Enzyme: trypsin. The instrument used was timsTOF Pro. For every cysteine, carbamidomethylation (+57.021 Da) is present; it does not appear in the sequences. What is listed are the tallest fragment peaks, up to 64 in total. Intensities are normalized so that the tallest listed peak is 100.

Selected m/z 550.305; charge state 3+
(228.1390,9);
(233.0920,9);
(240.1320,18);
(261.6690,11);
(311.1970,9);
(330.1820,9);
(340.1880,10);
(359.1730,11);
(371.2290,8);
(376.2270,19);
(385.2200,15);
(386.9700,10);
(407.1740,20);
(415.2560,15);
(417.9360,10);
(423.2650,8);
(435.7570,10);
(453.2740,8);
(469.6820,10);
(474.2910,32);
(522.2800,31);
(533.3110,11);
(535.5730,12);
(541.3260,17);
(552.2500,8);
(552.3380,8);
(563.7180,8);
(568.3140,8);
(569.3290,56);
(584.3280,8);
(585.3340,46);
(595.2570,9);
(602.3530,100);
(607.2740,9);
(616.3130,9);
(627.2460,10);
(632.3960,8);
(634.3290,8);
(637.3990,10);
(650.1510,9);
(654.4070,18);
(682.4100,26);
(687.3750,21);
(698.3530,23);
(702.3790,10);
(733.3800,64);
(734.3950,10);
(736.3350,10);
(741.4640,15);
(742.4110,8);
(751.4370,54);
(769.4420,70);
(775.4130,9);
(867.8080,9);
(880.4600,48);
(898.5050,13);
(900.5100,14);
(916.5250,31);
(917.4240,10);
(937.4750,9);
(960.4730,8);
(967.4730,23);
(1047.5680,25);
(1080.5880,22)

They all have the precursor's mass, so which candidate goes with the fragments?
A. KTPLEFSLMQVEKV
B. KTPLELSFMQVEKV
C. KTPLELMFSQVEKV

B
Compare the matched b and y ions: 8 for A, 13 for B and 8 for C.

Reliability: high, 99%
Identified fragments:
ion	m/z
y4	474.2910
y5	602.3530
y6	733.3800
y7	880.4600
y8	967.4730
y9	1080.5880
b5	569.3290
b6	682.4100
b7	769.4420
b7(2+)	385.2200
b8	916.5250
b9	1047.5680
b12(2+)	702.3790
y5-17	585.3340
b4-17	423.2650
b7-18	751.4370
b7-18(2+)	376.2270
b8-18	898.5050
int PLE	340.1880
int MQV	359.1730
int FMQ	407.1740
int PLEL	453.2740
int PLELSF	687.3750